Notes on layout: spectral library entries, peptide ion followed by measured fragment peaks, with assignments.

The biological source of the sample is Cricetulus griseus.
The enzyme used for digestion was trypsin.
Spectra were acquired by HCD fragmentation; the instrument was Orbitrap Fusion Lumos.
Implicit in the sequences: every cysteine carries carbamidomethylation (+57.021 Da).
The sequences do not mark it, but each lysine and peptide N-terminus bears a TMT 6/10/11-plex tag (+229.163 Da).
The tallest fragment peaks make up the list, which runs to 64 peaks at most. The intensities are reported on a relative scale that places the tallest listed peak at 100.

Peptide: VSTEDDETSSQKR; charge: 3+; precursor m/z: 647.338
[173.149,9]
[175.119,34] = y1
[175.156,6]
[178.261,67]
[230.170,100] = whole tag
[231.061,6] = int DD
[248.180,8]
[301.244,40] = a1
[329.239,37] = b1
[376.276,7]
[416.270,10] = b2
[417.752,6] = y5++
[468.276,40] = y6++
[515.351,14] = y2-NH3
[517.319,11] = b3
[523.793,13] = y7-H2O++
[532.798,70] = y7++
[563.720,33]
[581.799,9] = y8-NH3++
[590.311,48] = y8++
[602.850,19]
[632.661,20]
[637.331,11]
[641.333,19] = parent-H2O+++
[687.433,7]
[712.346,7] = y10++
[730.439,10] = y4-NH3
[761.386,39] = b5
[762.870,15] = y11++
[768.017,12]
[774.465,9]
[797.380,11] = y12-H2O++
[806.385,66] = y12++
[817.472,19] = y5-NH3
[846.916,6]
[855.920,20]
[869.437,6]
[871.428,10]
[875.418,8]
[876.413,80] = b6
[882.930,14]
[883.429,18]
[884.432,24]
[891.437,30]
[891.939,48]
[893.441,85]
[908.468,8]
[910.468,7]
[918.524,6] = y6-NH3
[935.544,14] = y6
[1005.454,26] = b7
[1047.558,8] = y7-NH3
[1064.586,7] = y7
[1136.614,8]
[1179.615,10] = y8
[1294.641,8] = y9
[1455.641,6]
[1457.644,11]
[1611.763,10] = y12
[1613.733,7]
[1623.739,8]
[1625.745,8]
[1629.760,10]
[1631.755,20]
Estimated confidence: 99%

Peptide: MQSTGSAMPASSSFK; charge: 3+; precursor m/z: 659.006
[120.081,6] = immonium F
[136.076,16]
[141.102,14] = int PA-CO
[155.126,5]
[169.097,17] = int PA
[173.150,7]
[175.119,13]
[175.156,5]
[178.260,29]
[186.153,5]
[188.160,7]
[229.167,4]
[230.170,100] = whole tag
[238.119,6] = int PAS-H2O
[248.181,58]
[256.129,10] = int PAS
[315.260,5]
[321.168,5]
[330.173,6]
[331.218,4]
[343.255,4]
[361.212,9] = b1
[376.277,59] = y1
[384.190,6]
[398.730,6]
[402.200,5]
[442.322,5]
[447.313,6]
[489.270,14] = b2
[505.319,4]
[512.322,6]
[523.345,28] = y2
[557.351,5]
[562.846,4]
[576.302,10] = b3
[576.844,13]
[601.364,5]
[606.366,5]
[610.377,33] = y3
[612.362,11]
[654.652,5]
[654.901,6]
[662.886,6]
[676.883,31]
[677.349,9] = b4
[697.408,24] = y4
[706.400,7]
[711.394,21]
[720.399,24]
[734.371,15] = b5
[784.440,41] = y5
[787.933,5]
[793.408,13] = a6
[803.393,29] = b6-H2O
[821.403,53] = b6
[825.499,5]
[846.436,5]
[855.478,21] = y6
[864.445,22] = a7
[874.430,16] = b7-H2O
[892.440,79] = b7
[952.531,44] = y7
[995.484,7] = a8
[1023.481,33] = b8
Estimated confidence: 99%

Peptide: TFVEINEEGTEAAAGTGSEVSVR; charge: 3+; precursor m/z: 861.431
[141.066,5] = int GT-H2O
[159.076,4] = int GT
[169.061,3]
[175.119,16] = y1
[178.259,10]
[201.087,3] = int EA
[213.087,4] = int TE-H2O
[226.082,5] = int NE-H2O
[228.134,5] = int IN
[230.170,9] = whole tag
[231.098,6] = int TE
[241.082,4] = int EE-H2O
[244.093,12] = int NE
[252.098,5]
[259.093,4] = int EE
[270.109,10]
[274.187,4] = y2
[331.219,7] = b1
[344.193,4] = y3-NH3
[353.703,3]
[361.220,9] = y3
[373.136,4] = int NEE
[381.141,5]
[410.244,5]
[433.297,5]
[460.287,14] = y4
[467.265,3]
[478.286,18] = b2
[493.326,5]
[531.788,10]
[546.382,3]
[549.360,5] = a3
[577.355,33] = b3
[587.428,4]
[589.331,4] = y5
[613.898,5]
[645.450,3]
[676.363,6] = y6
[678.403,7] = a4
[706.398,100] = b4
[716.862,4]
[730.860,4]
[733.384,22] = y7
[791.486,7] = a5
[801.471,5] = b5-H2O
[819.482,56] = b5
[834.432,13] = y8
[873.443,8] = y9-H2O
[891.453,57] = y9
[905.531,4] = a6
[933.525,37] = b6
[944.480,7] = y10-H2O
[962.490,37] = y10
[1015.516,4] = y11-H2O
[1033.527,28] = y11
[1062.567,32] = b7
[1086.555,4] = y12-H2O
[1104.565,18] = y12
[1163.615,4] = a8
[1191.610,22] = b8
[1226.789,3]
[1233.607,5] = y13
[1248.631,8] = b9
[1391.677,5] = y15
Estimated confidence: 99%